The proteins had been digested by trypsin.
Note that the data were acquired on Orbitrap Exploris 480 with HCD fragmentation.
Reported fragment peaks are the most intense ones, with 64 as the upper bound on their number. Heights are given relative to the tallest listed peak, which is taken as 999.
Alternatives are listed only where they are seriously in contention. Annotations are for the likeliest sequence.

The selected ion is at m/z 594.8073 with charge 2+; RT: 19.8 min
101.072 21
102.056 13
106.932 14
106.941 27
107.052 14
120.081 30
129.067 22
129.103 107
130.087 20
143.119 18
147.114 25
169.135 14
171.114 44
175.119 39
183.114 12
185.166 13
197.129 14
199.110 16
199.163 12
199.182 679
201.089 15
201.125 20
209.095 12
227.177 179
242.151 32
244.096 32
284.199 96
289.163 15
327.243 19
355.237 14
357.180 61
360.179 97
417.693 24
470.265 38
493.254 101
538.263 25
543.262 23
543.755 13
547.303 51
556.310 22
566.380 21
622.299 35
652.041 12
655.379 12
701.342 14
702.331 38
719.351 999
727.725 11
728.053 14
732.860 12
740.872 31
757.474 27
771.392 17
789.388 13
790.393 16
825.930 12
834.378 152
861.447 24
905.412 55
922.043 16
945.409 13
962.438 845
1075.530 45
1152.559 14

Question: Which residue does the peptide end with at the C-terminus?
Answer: Arginine, written R.

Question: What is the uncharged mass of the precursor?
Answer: Mass (neutral) 1187.600 Da, computed as (m/z − 1.00728) × 2.

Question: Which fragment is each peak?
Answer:
* 101.07 = internal-GA-CO
* 102.06 = immonium E
* 120.08 = immonium F
* 129.07 = internal-GA
* 143.12 = internal-IG-CO
* 171.11 = internal-IG
* 175.12 = y(1)
* 199.18 = a(2)
* 227.18 = b(2)
* 242.15 = internal-IGA
* 244.10 = internal-GAD
* 284.20 = b(3)
* 289.16 = y(2)
* 327.24 = a(4)
* 355.24 = b(4)
* 357.18 = internal-IGAD
* 360.18 = y(6)²⁺
* 417.69 = y(7)²⁺
* 470.27 = b(5)
* 493.25 = y(4)
* 538.26 = y(10)²⁺
* 622.30 = y(5)
* 701.34 = y(6)-H2O
* 702.33 = y(6)-NH3
* 719.35 = y(6)
* 834.38 = y(7)
* 905.41 = y(8)
* 945.41 = y(9)-NH3
* 962.44 = y(9)
* 1075.53 = y(10)

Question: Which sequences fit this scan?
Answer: LIGADPEGFNR
How sure: confident
Runners-up: none

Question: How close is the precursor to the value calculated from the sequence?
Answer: By calculation the m/z is 594.8040, which means an error of +5.5 ppm.

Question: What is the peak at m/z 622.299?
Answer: That peak, m/z 622.299, is y(5): the last 5 residues (EGFNR), charge 1+.